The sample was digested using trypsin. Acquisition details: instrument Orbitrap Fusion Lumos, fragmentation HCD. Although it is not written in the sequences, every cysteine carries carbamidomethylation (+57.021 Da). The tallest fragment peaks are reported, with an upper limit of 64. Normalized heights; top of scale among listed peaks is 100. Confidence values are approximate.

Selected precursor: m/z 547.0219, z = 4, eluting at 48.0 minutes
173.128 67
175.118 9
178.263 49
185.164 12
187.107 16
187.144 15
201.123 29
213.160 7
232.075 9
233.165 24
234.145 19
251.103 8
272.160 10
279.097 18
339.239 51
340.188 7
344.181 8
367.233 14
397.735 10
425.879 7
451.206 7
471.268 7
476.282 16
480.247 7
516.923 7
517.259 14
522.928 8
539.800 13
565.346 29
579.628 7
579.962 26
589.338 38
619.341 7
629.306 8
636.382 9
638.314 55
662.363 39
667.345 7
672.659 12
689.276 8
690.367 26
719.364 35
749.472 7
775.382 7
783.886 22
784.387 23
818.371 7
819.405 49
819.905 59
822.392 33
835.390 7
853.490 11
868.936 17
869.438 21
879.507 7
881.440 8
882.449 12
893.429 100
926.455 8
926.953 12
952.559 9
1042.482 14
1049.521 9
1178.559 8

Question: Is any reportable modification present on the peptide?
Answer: No, none.

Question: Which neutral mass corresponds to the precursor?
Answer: First m/z − 1.00728, then × 4: 2184.058 Da.

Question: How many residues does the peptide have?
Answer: 19 residues.

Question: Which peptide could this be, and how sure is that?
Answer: GLYDVAETEEHFPAPTRPR
Est. probability: 0.99

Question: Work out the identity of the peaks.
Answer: 175.118 y(1)+, 397.735 y(7)++, 471.268 y(8)++, 539.800 y(9)++, 719.364 y(12)++, 783.886 y(13)++, 522.928 y(13)+++, 819.405 y(14)++, 868.936 y(15)++, 579.628 y(15)+++, 926.455 y(16)++, 775.382 y(13)-NH3++, 784.387 y(13)++ isotope, 819.905 y(14)++ isotope, 869.438 y(15)++ isotope, 926.953 y(16)++ isotope

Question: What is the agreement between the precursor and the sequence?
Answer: A theoretical m/z of 547.0223 puts the error at -0.7 ppm.

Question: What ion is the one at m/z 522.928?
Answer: It is y(13)+++ at m/z 522.928: the last 13 residues (ETEEHFPAPTRPR), charge 3+.